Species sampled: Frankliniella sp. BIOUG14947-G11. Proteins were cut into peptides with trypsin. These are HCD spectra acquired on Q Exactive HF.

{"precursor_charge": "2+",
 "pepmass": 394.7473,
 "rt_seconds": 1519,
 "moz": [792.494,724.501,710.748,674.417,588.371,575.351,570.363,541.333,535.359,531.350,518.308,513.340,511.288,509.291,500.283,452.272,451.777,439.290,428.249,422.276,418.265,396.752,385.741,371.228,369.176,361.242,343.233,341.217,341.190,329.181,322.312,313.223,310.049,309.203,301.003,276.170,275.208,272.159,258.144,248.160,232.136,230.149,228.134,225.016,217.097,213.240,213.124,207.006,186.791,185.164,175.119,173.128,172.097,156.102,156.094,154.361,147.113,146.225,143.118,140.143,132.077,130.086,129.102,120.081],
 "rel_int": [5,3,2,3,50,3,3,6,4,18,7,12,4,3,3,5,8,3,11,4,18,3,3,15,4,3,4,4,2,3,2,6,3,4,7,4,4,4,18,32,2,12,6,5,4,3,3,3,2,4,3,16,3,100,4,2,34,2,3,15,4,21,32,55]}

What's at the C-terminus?
Residue: lysine (K).

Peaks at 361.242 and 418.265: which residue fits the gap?
Measured gap 57.023 versus residue mass 57.021: a match to glycine (G).

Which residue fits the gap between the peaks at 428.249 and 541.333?
Gap of 113.084 observed, consistent with residue mass 113.084 for leucine or isoleucine (L/I).

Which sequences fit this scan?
{"K(lac)GLGITK": 0.90}

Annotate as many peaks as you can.
147.113 (y1); 248.160 (y2); 361.242 (y3); 418.265 (y4); 531.350 (y5); 588.371 (y6); 258.144 (b2); 371.228 (b3); 428.249 (b4); 541.333 (b5); 129.102 (y1-H2O); 130.086 (y1-NH3); 513.340 (y5-H2O); 570.363 (y6-H2O); 173.128 (a1); 230.149 (a2); 343.233 (a3); 385.741 (prec-H2O++); 228.134 (GLG internal); 272.159 (GIT internal); 341.217 (GLGI internal)

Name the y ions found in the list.
y1, y2, y3, y4, y5 and y6.

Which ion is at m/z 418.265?
The ion observed at m/z 418.265 is y4. It represents the last 4 residues (GITK), charge 1+.